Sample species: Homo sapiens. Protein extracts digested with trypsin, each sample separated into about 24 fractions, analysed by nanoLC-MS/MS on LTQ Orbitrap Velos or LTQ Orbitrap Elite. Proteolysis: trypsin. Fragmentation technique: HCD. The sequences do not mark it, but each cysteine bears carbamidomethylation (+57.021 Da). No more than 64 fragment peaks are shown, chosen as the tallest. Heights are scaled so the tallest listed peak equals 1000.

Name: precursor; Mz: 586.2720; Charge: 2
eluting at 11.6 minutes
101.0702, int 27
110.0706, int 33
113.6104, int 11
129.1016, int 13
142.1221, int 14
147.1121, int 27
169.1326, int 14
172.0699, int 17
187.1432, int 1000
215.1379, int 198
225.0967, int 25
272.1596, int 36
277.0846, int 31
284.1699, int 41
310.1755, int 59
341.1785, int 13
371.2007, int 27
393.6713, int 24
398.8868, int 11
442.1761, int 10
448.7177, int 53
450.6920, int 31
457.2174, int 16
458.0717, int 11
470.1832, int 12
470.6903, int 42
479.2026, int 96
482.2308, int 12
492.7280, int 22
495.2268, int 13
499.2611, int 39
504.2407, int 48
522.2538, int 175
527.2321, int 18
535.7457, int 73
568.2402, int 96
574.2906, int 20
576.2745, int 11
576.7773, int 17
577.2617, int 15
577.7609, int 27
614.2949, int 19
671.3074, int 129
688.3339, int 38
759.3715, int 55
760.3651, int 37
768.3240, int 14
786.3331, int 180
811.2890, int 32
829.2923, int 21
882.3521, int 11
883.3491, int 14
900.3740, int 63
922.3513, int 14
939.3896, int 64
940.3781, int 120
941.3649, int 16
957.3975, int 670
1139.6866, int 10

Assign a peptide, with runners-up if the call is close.
TIGNN(+0.98)GDQSHK
Confidence: firm

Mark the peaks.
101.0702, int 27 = Imm-Q
110.0706, int 33 = Imm-H
113.6104, int 11 = ?
129.1016, int 13 = y1-H2O+
142.1221, int 14 = ?
147.1121, int 27 = y1+
169.1326, int 14 = ?
172.0699, int 17 = internal GN
187.1432, int 1000 = a2+
215.1379, int 198 = b2+
225.0967, int 25 = internal SH
272.1596, int 36 = b3+
277.0846, int 31 = ?
284.1699, int 41 = y2+
310.1755, int 59 = ?
341.1785, int 13 = ?
371.2007, int 27 = y3+
393.6713, int 24 = y7++
398.8868, int 11 = ?
442.1761, int 10 = y8-NH3++
448.7177, int 53 = ?
450.6920, int 31 = y8++
457.2174, int 16 = ?
458.0717, int 11 = ?
470.1832, int 12 = ?
470.6903, int 42 = y9-NH3++
479.2026, int 96 = y9++
482.2308, int 12 = y4-NH3+
492.7280, int 22 = ?
495.2268, int 13 = ?
499.2611, int 39 = y4+
504.2407, int 48 = ?
522.2538, int 175 = ?
527.2321, int 18 = y10-NH3++
535.7457, int 73 = y10++
568.2402, int 96 = ?
574.2906, int 20 = ?
576.2745, int 11 = ?
576.7773, int 17 = ?
577.2617, int 15 = p-H2O++
577.7609, int 27 = ?
614.2949, int 19 = ?
671.3074, int 129 = y6+
688.3339, int 38 = ?
759.3715, int 55 = ?
760.3651, int 37 = ?
768.3240, int 14 = y7-H2O+
786.3331, int 180 = y7+
811.2890, int 32 = ?
829.2923, int 21 = ?
882.3521, int 11 = ?
883.3491, int 14 = y8-NH3+
900.3740, int 63 = y8+
922.3513, int 14 = ?
939.3896, int 64 = y9-H2O+
940.3781, int 120 = y9-NH3+
941.3649, int 16 = ?
957.3975, int 670 = y9+
1139.6866, int 10 = ?

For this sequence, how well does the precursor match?
The expected m/z is 586.2705, making the error +2.5 ppm.

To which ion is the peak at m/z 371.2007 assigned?
m/z: 371.2007 | Ion: y3+ | Description: the last 3 residues (SHK), charge 1+